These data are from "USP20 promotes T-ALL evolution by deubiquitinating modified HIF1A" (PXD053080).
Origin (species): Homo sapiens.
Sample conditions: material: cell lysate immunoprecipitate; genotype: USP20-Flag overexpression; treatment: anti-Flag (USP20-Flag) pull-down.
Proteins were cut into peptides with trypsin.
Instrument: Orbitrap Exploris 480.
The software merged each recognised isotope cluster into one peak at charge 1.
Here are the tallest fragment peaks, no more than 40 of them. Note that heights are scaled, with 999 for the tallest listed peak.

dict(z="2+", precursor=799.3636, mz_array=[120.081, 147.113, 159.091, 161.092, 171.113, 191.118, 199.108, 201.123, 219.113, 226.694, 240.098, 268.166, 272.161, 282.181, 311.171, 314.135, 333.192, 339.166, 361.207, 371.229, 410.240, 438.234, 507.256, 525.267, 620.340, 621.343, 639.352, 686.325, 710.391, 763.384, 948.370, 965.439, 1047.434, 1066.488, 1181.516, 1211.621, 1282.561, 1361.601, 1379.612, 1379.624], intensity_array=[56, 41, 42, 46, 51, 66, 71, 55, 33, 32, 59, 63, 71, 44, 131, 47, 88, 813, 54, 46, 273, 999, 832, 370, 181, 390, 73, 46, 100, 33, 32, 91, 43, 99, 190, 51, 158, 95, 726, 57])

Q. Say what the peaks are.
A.
y12 1379.612
y10 1181.516
y11 1282.561
y9 1066.488
y12-H2O 1361.601
y8 965.439
y2 333.192
a2 191.118
immonium F 120.081
internal-PTD 314.135
immonium W 159.091
y1 147.113
y6 763.384
b2 219.113
b9-H2O 948.370

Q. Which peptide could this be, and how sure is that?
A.
* FAPTDTSDMEAVWK (high, 99%)

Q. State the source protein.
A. Vesicle-associated membrane protein-associated protein B/C (VAPB, O95292), residues 94 to 107.